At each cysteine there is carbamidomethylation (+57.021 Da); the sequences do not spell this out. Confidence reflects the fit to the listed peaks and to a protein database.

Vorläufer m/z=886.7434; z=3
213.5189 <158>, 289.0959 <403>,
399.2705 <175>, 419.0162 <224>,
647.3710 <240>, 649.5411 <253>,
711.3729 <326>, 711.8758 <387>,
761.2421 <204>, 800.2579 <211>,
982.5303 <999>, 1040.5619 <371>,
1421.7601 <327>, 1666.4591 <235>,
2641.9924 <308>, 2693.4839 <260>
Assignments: 982.5303 -> y9; 1421.7601 -> y14; 711.3729 -> y14++; 289.0959 -> b2 +CQ; 761.2421 -> b7-H2O; 711.8758 -> y14++ isotope
Proposed peptides:
- CQTGCDGGLKCPPTSGPPPACSIIK 0.60
Neutral mass: 2657.208 Da

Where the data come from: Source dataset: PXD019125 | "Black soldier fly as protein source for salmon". Species sampled: Salmo salar. Conditions of this sample: material: skin mucus; time: 7 weeks of feeding. Digestion protease: trypsin. Instrument and fragmentation method: Q Exactive, HCD.